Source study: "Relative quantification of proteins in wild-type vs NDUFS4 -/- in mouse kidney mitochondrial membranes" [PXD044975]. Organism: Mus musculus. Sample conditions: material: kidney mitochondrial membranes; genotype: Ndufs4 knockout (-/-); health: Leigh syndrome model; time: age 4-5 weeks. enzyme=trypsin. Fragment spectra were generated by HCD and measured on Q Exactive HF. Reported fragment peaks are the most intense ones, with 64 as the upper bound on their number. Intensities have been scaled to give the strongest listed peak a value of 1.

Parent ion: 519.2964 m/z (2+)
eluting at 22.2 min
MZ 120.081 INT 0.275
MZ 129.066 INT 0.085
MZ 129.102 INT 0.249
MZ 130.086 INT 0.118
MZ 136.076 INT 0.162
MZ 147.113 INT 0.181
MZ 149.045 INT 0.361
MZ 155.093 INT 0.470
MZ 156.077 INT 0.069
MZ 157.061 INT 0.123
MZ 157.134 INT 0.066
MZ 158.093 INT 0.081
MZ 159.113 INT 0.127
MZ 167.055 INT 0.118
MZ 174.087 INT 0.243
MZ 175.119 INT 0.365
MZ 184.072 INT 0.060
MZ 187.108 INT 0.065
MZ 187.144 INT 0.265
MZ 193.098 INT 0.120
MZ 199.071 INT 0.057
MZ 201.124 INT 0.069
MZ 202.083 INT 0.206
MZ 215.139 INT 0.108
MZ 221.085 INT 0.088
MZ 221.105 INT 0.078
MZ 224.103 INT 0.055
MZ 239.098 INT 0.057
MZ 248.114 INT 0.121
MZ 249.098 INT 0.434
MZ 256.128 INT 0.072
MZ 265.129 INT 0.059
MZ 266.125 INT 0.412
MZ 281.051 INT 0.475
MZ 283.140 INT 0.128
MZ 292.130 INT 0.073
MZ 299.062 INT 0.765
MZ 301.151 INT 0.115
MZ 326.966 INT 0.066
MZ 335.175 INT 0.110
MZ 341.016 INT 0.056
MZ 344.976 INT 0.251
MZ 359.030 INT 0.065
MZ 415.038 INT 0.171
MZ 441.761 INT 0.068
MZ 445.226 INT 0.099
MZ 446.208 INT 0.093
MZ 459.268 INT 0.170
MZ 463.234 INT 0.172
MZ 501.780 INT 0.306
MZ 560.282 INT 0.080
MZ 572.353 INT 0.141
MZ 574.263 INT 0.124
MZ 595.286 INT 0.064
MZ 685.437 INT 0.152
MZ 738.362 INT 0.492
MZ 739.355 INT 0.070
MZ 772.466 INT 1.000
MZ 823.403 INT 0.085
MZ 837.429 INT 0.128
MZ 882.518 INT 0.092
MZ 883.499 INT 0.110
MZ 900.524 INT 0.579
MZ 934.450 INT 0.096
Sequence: HQSLLGNIR
Match confidence: 99%
Chemical formula: C44H76N16O13; Theoretical neutral mass: 1036.5778 Da; Intensity explained: 32%; Bonds covered: 6 of 8; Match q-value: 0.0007; From protein: ATP synthase F(1) complex subunit alpha, mitochondrial (Atp5f1a, Q03265); Species: Mus musculus; Precursor neutral mass: 1036.578 Da; Residues the ladder does not order: G6-I8
Fragment assignments: y1-17 = 158.093, y1 = 175.119, b2-18 = 248.114, b2-17 = 249.098, b2 = 266.125, y8-18^2+ = 441.761, y4 = 459.268, y5 = 572.353, y6 = 685.437, y7 = 772.466, y8-18 = 882.518, y8-17 = 883.499, y8 = 900.524